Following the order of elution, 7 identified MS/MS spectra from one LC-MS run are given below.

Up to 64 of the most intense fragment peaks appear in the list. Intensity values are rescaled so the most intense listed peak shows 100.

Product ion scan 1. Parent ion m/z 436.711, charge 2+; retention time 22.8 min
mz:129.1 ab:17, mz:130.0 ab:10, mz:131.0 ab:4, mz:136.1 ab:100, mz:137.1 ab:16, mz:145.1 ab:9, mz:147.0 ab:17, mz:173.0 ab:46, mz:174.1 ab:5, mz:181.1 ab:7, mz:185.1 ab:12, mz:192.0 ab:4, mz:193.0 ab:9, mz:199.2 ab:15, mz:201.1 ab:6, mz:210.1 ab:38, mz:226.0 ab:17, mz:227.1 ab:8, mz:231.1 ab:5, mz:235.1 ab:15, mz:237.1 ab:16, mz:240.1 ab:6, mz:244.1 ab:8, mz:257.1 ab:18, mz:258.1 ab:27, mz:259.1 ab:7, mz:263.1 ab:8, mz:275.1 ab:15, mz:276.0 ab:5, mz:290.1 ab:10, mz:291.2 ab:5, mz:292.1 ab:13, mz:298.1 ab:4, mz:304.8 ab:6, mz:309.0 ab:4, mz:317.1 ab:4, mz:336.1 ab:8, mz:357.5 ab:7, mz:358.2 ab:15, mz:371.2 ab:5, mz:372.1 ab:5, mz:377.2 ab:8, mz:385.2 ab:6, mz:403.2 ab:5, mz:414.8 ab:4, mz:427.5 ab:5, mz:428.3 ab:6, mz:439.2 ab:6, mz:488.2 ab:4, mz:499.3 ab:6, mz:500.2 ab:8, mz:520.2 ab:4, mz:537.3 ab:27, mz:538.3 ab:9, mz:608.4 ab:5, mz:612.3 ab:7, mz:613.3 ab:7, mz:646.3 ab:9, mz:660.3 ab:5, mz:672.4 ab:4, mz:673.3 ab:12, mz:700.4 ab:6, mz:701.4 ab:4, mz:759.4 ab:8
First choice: DGYVYQK, probability 0.85
Mods: none; Monoisotopic mass: 871.4076 Da
Peaks accounted for:
136.1 → Imm-Y
173.0 → b2
258.1 → y2-17
537.3 → y4
257.1 → y2-18
129.1 → y1-18
147.0 → y1
275.1 → y2
145.1 → a2
538.3 → y4 M+1
336.1 → b3
700.4 → y5

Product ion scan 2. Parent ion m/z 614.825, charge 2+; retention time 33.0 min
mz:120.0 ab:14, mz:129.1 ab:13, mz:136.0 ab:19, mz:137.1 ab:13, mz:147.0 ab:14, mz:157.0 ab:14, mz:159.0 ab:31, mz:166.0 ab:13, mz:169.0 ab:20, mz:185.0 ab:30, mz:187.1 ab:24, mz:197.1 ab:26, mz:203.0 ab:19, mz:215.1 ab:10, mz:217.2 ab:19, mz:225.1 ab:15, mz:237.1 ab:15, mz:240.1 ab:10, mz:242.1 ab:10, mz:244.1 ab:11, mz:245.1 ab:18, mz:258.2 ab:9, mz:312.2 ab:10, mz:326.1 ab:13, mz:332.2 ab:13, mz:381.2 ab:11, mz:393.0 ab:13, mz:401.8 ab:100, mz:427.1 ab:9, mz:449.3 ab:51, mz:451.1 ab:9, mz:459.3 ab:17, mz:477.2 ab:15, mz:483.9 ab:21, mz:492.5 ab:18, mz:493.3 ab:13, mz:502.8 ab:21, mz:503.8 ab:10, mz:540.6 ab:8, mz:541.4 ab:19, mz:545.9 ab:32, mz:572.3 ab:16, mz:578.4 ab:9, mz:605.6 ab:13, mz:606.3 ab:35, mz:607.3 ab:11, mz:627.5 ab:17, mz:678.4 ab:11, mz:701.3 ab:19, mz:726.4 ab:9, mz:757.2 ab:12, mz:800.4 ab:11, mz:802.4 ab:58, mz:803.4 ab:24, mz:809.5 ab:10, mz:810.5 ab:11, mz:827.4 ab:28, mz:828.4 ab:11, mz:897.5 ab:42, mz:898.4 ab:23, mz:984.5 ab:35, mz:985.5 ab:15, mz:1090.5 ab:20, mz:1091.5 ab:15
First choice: (-17.03)-QLSDPVETTKK, probability 0.99
Mods: cyclisation to pyroglutamate on the N-terminus; Monoisotopic mass: 1227.6347 Da
Peaks accounted for:
401.8 → y7^2+
802.4 → y7
197.1 → a2
803.4 → y7 M+1
502.8 → y9^2+
459.3 → y4-18 or y8^2+
225.1 → b2
477.2 → y4
147.0 → y1
129.1 → y1-18
312.2 → b3
427.1 → b4
258.2 → y2-17

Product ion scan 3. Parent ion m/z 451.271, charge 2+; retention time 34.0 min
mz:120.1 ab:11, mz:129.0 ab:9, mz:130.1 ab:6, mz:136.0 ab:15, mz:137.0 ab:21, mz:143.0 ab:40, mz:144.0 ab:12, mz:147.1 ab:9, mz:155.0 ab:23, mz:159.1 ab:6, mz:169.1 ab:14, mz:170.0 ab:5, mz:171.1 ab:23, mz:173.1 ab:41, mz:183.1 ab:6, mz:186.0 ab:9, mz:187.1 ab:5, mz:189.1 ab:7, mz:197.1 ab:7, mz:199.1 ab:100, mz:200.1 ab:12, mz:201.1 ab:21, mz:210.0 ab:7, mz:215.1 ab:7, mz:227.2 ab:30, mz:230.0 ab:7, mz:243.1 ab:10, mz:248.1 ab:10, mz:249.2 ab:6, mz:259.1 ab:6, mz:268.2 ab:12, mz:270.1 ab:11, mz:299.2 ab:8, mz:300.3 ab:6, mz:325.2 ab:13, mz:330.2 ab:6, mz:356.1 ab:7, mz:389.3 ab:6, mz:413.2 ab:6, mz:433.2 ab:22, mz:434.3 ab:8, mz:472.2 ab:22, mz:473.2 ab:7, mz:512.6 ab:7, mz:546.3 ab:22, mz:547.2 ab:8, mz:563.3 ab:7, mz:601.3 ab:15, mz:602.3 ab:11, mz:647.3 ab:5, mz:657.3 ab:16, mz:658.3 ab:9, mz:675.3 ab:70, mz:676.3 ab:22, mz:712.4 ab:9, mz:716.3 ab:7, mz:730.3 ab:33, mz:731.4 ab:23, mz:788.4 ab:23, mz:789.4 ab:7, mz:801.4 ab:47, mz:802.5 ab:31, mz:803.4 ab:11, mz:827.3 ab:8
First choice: LLELGQTK, probability 0.99
Mods: none; Monoisotopic mass: 900.5280 Da
Peaks accounted for:
199.1 → a2
675.3 → y6
227.2 → b2
788.4 → y7
546.3 → y5
433.2 → y4
676.3 → y6 M+1
657.3 → y6-18
248.1 → y2
147.1 → y1
129.0 → y1-18
547.2 → y5 M+1
434.3 → y4 M+1
356.1 → b3
789.4 → y7 M+1

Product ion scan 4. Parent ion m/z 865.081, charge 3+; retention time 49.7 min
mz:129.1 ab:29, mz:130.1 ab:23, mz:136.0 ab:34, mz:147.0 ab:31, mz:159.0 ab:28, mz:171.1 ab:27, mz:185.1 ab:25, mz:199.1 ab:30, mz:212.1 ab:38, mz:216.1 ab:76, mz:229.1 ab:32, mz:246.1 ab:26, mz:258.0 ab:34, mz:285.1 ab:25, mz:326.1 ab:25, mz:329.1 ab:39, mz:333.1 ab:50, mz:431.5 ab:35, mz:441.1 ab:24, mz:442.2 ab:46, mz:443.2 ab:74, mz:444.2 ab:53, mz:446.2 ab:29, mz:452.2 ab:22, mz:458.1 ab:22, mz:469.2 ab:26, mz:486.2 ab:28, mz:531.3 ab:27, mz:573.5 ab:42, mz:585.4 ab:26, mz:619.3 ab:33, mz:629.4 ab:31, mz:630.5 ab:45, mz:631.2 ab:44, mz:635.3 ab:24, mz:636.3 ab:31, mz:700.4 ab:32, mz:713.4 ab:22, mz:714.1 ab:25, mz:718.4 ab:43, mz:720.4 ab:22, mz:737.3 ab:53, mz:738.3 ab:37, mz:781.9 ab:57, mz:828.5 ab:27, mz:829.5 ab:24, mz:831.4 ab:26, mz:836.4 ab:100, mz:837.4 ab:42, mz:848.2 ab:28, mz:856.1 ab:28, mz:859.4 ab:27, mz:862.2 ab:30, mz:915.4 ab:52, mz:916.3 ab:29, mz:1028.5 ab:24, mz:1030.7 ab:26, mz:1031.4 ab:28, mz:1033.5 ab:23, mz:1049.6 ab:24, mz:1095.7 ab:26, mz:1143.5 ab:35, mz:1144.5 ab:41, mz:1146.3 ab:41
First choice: TNSTENVRDNDSPNNVVYQLWK, probability 0.99
Mods: none; Monoisotopic mass: 2592.2205 Da
Peaks accounted for:
836.4 → y6
216.1 → b2
737.3 → y5
333.1 → y2
837.4 → y6 M+1
1146.3 → y19^2+
136.0 → Imm-Y
147.0 → y1
129.1 → y1-18
446.2 → y3
159.0 → Imm-W
1031.4 → y17^2+ or y8-18
859.4 → p-18^3+
831.4 → y21^3+
1095.7 → y18^2+
285.1 → b3-18
1049.6 → y8

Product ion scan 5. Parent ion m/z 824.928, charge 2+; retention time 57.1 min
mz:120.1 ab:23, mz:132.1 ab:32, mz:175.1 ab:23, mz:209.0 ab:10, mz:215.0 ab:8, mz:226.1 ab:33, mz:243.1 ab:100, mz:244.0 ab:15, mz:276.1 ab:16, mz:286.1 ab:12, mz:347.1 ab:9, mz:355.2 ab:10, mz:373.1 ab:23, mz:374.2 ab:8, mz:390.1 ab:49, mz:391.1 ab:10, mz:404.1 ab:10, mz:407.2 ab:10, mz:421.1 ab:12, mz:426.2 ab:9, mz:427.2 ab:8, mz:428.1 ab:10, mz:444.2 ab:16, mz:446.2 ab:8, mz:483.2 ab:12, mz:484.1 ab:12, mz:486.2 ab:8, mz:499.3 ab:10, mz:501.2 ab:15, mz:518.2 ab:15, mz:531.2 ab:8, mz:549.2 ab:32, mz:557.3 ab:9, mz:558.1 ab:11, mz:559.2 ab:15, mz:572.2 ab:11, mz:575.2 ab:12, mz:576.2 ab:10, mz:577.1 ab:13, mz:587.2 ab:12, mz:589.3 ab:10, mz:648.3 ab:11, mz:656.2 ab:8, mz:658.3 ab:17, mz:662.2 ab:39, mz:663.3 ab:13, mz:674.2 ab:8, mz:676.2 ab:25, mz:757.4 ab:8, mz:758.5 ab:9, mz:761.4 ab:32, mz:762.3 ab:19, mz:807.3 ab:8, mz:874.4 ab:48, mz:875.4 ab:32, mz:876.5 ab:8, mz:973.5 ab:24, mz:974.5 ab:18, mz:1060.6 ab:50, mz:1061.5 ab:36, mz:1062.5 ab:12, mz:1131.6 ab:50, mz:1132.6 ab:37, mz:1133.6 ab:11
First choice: NQFQASVLVIQMDR, probability 0.99
Mods: none; Monoisotopic mass: 1647.8403 Da
Peaks accounted for:
243.1 → b2
1060.6 → y9
1131.6 → y10
390.1 → b3
874.4 → y7
662.2 → y5
1132.6 → y10 M+1
1061.5 → y9 M+1
226.1 → b2-17
761.4 → y6
549.2 → y4
875.4 → y7 M+1
676.2 → b6
973.5 → y8
373.1 → b3-17
120.1 → Imm-F
175.1 → y1
762.3 → y6 M+1
974.5 → y8 M+1
658.3 → b6-18
501.2 → b4-17
518.2 → b4
663.3 → y5 M+1
421.1 → y3
572.2 → b5-17
648.3 → a6
391.1 → b3 M+1
589.3 → b5
404.1 → y3-17
215.0 → a2
374.2 → b3-17 M+1
757.4 → b7-18
531.2 → y4-18

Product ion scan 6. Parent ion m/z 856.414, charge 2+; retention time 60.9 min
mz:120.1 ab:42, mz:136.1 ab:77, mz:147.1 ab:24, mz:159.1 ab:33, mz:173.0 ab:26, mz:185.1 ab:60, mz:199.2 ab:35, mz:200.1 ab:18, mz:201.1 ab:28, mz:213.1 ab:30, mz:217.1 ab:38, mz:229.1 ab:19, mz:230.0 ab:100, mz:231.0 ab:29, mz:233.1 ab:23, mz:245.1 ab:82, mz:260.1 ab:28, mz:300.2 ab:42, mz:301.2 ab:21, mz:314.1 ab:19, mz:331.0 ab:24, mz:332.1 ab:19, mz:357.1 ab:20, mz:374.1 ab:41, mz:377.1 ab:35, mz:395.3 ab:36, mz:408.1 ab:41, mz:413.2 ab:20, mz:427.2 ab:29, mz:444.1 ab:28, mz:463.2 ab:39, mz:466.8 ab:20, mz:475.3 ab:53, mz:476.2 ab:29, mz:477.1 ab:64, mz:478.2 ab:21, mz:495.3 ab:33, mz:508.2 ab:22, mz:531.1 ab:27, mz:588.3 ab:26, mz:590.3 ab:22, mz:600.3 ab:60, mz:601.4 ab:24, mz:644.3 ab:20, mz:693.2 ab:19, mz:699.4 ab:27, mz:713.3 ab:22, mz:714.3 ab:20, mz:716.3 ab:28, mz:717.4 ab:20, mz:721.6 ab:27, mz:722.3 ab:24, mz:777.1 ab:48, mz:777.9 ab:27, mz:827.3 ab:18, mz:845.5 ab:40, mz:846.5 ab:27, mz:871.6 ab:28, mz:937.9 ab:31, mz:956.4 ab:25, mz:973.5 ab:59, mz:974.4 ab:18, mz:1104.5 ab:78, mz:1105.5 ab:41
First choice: DEYSLMQEQLTNLK, probability 0.99
Mods: none; Monoisotopic mass: 1710.8135 Da
Peaks accounted for:
245.1 → b2
1104.5 → y9
136.1 → Imm-Y
477.1 → b4-18
973.5 → y8
475.3 → y4
374.1 → y3
408.1 → b3
1105.5 → y9 M+1
845.5 → y7
217.1 → a2
495.3 → b4
260.1 → y2
716.3 → y6
699.4 → y6-17
846.5 → y7 M+1
588.3 → y5
147.1 → y1
478.2 → b4-18 M+1
357.1 → y3-17
974.4 → y8 M+1

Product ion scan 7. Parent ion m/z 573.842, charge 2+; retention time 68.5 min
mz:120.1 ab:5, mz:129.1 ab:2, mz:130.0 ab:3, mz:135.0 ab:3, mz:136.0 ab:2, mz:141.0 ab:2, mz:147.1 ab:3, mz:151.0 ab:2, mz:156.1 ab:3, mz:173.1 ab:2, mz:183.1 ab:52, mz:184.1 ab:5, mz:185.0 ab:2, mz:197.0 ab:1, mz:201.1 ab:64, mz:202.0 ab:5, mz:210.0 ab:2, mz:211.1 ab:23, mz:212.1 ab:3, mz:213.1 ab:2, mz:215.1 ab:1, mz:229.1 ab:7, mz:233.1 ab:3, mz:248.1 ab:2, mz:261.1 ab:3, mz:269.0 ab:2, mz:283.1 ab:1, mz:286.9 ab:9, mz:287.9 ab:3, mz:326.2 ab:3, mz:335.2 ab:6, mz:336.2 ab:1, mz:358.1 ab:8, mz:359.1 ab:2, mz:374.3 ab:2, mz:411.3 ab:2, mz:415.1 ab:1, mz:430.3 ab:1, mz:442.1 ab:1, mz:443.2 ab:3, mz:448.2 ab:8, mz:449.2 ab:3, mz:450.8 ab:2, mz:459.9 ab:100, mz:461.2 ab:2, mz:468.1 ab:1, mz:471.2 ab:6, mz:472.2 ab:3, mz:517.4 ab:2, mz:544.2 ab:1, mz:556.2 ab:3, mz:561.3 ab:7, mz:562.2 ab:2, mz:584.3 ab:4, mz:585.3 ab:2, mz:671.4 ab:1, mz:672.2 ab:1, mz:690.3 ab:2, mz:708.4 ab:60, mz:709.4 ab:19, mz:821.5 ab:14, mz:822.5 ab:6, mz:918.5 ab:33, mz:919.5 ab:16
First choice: DIPIFILSTK, probability 0.99
Mods: none; Monoisotopic mass: 1145.6696 Da
Peaks accounted for:
459.9 → y8^2+
201.1 → a2
708.4 → y6
918.5 → y8
211.1 → b2-18
709.4 → y6 M+1
919.5 → y8 M+1
821.5 → y7
448.2 → y4
561.3 → y5
229.1 → b2
335.2 → y3
822.5 → y7 M+1
120.1 → Imm-F
147.1 → y1
130.0 → y1-17
449.2 → y4 M+1
326.2 → b3
248.1 → y2
690.3 → y6-18
562.2 → y5 M+1

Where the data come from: The analysed material came from Saccharomyces cerevisiae. Sample conditions: material: chromatin fraction. Peptides were generated by digestion with trypsin. The peptide ions were fragmented by HCD; the mass spectrometer was Orbitrap Fusion. MS2 resolution: low (0.5 m/z tolerance).